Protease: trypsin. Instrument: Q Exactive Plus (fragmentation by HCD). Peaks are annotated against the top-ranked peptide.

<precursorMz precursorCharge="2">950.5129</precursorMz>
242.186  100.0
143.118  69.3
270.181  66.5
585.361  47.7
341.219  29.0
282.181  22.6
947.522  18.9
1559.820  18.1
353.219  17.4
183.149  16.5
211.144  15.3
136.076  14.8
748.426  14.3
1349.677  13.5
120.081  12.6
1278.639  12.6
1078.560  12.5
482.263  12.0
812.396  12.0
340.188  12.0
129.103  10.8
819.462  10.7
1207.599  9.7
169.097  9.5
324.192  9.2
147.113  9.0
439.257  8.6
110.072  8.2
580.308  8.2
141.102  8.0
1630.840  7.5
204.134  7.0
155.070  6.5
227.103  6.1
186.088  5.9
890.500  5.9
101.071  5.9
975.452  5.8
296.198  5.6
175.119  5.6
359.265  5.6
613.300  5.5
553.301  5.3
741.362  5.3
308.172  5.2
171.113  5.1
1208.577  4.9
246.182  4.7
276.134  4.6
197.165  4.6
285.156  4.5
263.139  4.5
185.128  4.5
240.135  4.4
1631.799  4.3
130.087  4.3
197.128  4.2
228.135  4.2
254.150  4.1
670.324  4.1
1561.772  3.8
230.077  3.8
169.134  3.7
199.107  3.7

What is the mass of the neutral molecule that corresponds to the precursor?
Subtract 1.00728 from the m/z and multiply the result by 2: 1899.011 Da.

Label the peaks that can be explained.
147.113 y(1)
246.182 y(2)
359.265 y(3)
585.361 y(5)
748.426 y(6)
819.462 y(7)
890.500 y(8)
947.522 y(9)
1078.560 y(10)
1207.599 y(11)
1278.639 y(12)
1349.677 y(13)
1559.820 y(15)
1630.840 y(16)
171.113 b(1)
270.181 b(2)
341.219 b(3)
129.103 y(1)-H2O
130.087 y(1)-NH3
143.118 a(1)
242.186 a(2)
141.102 internal AP-CO
169.097 internal AP
183.149 internal PL-CO
185.128 internal LA
199.107 internal PE-CO
211.144 internal PL
227.103 internal PE
282.181 internal APL
340.188 internal PEL
353.219 internal APLA
439.257 internal PELV
482.263 internal PLAAE
613.300 internal PLAAEM
136.076 Y immonium

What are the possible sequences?
[+57.0215]-LVAPLAAEMGAAYPELVK (probable)